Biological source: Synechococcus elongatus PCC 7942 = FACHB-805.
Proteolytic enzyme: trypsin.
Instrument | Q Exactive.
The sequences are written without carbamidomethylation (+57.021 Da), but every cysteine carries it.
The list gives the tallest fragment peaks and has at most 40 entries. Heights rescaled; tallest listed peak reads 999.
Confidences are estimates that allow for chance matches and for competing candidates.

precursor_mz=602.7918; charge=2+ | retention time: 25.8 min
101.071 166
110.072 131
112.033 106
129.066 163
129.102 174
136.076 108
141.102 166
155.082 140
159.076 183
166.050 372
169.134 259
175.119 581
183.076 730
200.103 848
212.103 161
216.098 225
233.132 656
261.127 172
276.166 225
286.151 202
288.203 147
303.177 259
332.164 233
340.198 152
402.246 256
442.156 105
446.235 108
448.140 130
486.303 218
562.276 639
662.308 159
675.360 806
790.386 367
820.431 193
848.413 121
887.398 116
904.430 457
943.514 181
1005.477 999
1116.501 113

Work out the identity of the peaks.
ion	m/z
imm Q	101.071
y1	175.119
b2-NH3	183.076
b2	200.103
int. TN	216.098
y2-NH3	286.151
y2	303.177
y3	402.246
y4	562.276
y5	675.360
y6	790.386
y7-NH3	887.398
y7	904.430
y8	1005.477
y9-NH3	1116.501

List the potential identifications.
{"AQTNDLCVQR": "99%"}

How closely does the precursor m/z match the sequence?
Error +2.0 ppm vs. calculated m/z 602.7906.

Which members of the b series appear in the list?
b2.

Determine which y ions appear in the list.
y1, y2, y3, y4, y5, y6, y7 and y8.